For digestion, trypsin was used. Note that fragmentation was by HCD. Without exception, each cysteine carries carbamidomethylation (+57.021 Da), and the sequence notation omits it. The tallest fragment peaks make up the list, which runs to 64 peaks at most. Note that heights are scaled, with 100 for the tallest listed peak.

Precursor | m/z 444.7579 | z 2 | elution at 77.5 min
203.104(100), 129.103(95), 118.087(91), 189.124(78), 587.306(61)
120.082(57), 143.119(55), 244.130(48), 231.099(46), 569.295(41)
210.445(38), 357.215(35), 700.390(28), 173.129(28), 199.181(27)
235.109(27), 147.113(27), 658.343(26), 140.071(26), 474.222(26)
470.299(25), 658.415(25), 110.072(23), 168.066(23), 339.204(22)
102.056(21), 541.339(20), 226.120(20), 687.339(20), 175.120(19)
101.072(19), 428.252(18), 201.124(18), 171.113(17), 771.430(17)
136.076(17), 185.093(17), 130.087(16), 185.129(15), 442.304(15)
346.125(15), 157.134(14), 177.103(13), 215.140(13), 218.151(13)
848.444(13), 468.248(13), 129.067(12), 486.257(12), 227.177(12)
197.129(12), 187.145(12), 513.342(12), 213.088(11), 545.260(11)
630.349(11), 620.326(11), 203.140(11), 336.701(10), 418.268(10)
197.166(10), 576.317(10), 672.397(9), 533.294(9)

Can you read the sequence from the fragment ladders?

The precursor m/z of 444.7579 at charge 2+ translates to a neutral mass of 887.501 Da.

We read the y series from the C-terminus, starting from water plus a proton (19.018):
y1 118.087: +99.069 = V
y2 189.124: +71.037 = A
y? 658.415: +469.291 = a stretch of undetermined residues
How far from the last y ion to MH+? 230.09 = a mass that would fit E + T, or M + V

The b series goes from the N-terminus, and its starting value is a proton (1.007):
b2 231.099: +230.092 = a mass that would fit E + T, or M + V
b3 346.125: +115.026 = D
b4 474.222: +128.097 = K
b5 587.306: +113.084 = L/I
b6 700.390: +113.084 = L/I
b7 771.430: +71.040 = A
End of the b ladder to MH+ - H2O: 99.07 = V

The steps fix [gap 230.092]DKLLAV, where a mass stands for residues that they leave open. Any L could be I.

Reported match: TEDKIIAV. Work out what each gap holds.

230.092 Da is TE, whose residues add up to 230.090.
The whole peptide comes to 887.496 Da, against 887.501 measured.

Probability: 99%
Explained peaks:
  118.087 y1 +V
  189.124 y2 +A
  658.415 y6
  231.099 b2 +TE
  346.125 b3 +D
  474.222 b4 +K
  587.306 b5 +I
  700.390 b6 +I
  771.430 b7 +A
  171.113 y2-H2O
  213.088 b2-H2O
  569.295 b5-H2O
  203.104 a2
  672.397 a6
  357.215 DKI internal
  470.299 DKII internal
  486.257 EDKI internal
  102.056 imm. E